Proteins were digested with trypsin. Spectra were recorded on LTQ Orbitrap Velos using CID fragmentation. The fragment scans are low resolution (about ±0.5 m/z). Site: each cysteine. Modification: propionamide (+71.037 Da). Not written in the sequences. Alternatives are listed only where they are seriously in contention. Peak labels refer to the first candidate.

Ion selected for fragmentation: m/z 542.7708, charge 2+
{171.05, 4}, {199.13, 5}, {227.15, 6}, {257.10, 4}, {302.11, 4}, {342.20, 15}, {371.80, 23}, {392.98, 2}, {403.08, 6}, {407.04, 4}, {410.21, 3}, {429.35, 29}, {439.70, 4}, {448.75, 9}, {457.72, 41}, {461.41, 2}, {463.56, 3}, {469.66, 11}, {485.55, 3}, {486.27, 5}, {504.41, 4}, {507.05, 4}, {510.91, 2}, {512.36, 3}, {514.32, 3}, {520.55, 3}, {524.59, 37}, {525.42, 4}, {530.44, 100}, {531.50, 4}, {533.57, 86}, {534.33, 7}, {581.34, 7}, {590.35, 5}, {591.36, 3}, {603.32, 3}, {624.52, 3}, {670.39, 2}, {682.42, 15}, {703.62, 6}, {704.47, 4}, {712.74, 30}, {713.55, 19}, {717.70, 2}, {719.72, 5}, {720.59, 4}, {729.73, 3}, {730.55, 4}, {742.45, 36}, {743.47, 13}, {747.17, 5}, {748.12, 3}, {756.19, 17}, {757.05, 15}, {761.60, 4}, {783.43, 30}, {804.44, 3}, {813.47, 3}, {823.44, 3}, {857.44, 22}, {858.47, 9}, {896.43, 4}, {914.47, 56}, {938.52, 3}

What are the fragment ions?
302.11 [b3]; 448.75 [y8-H2O++]; 457.72 [y8++]; 486.27 [b5-H2O]; 504.41 [b5]; 533.57 [prec-H2O++]; 581.34 [y5]; 682.42 [y6]; 783.43 [y7]; 896.43 [y8-H2O]; 914.47 [y8]; 938.52 [b9]

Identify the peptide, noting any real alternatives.
1. AVMTTDTFAK, 99%

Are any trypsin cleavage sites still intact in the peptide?
Zero.

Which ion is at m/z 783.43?
The ion y7 gives the peak at m/z 783.43; it corresponds to the last 7 residues (TTDTFAK), charge 1+.